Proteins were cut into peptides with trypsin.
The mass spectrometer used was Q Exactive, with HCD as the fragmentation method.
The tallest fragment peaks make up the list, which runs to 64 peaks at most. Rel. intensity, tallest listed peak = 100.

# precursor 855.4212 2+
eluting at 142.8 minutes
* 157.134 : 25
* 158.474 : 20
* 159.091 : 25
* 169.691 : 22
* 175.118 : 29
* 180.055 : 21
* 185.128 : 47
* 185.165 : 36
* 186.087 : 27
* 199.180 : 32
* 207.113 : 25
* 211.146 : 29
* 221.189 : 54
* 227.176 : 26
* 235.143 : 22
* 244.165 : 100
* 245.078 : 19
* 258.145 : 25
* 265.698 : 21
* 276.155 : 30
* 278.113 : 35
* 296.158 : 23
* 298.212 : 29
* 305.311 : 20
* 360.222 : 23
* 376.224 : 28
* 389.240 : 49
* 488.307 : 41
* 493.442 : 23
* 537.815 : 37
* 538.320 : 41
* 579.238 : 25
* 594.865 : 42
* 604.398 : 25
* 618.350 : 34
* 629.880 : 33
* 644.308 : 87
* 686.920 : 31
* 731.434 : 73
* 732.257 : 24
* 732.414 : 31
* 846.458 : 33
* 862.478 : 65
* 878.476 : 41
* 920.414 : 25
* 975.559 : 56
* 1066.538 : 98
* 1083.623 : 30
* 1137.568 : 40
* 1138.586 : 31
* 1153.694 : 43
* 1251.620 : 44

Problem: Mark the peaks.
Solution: 276.155 (y2); 389.240 (y3); 488.307 (y4); 731.434 (y7); 846.458 (y8); 1066.538 (y10); 1137.568 (y11); 1251.620 (y12); 296.158 (b3); 644.308 (b6); 258.145 (y2-H2O); 207.113 (b2-H2O)

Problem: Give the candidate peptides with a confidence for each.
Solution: [-17.0265]-QIAYNAGYDGSVVLEK
Confidence in the match: 99%

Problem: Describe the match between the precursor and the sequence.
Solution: The calculated m/z is 855.4227, so the error is -1.7 ppm.

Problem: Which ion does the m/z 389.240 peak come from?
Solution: Peak m/z 389.240 -> y3: the last 3 residues (LEK), charge 1+.